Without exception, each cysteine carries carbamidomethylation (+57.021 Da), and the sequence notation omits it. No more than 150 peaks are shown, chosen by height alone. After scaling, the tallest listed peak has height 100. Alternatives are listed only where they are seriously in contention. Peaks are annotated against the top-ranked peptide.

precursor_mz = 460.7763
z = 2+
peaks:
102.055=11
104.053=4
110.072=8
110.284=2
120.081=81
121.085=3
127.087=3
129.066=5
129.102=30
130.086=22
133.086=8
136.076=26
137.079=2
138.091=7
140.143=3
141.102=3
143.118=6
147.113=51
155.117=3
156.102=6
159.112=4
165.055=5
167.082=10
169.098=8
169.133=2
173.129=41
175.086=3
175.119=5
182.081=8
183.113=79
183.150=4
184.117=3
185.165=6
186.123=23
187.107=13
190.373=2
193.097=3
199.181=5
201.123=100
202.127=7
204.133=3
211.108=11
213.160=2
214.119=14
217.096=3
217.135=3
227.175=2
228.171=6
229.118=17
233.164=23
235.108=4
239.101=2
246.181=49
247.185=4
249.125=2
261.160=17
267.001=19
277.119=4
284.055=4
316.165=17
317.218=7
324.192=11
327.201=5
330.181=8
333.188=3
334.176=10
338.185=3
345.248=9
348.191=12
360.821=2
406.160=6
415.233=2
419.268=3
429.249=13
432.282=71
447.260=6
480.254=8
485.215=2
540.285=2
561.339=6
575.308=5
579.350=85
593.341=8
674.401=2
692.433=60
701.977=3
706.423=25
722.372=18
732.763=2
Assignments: y(1) = 147.11, y(2) = 246.18, y(3) = 345.25, y(4) = 432.28, y(5) = 579.35, y(6) = 692.43, b(2) = 229.12, y(1)-H2O = 129.10, y(1)-NH3 = 130.09, y(2)-H2O = 228.17, y(5)-H2O = 561.34, b(2)-H2O = 211.11, b(3)-H2O = 324.19, a(1) = 102.06, a(2) = 201.12, internal-SV-CO = 159.11, internal-SV-H2O = 169.10, internal-VL-CO = 185.17, internal-SV = 187.11, internal-VL = 213.16, internal-FS-H2O = 217.10, internal-LF-CO = 233.16, internal-FS = 235.11, internal-LF = 261.16, internal-FSV-H2O = 316.17, internal-LFS-H2O = 330.18, internal-FSV = 334.18, internal-LFS = 348.19, internal-VLFS = 447.26, Imm-F = 120.08, Imm-F 13C = 121.09, a(2) 13C = 202.13, y(2) 13C = 247.19
Assignment: EVLFSVVK (prob. 99%)
Monoisotopic mass: 919.5379 Da | Error: +0.2 ppm | Matched intensity: 63% | Bonds covered: 6 of 7 | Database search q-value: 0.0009 | Source protein: Basement membrane-specific heparan sulfate proteoglycan core protein isoform X1 (hspg2, A0A8M9PWV8) | Position in protein: 167-174 | Precursor neutral mass: 919.538 Da | Order taken from the database: E1-V2

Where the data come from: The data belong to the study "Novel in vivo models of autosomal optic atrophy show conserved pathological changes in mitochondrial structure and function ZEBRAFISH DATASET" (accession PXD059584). The material is from Danio rerio. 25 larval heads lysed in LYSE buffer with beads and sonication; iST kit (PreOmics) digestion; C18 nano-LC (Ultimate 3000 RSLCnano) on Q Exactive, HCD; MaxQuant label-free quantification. Recorded for this sample: material: larval heads. The sample was digested using trypsin. Measured on Q Exactive. Where isotope peaks gave a fragment's charge, it was converted to its singly charged m/z.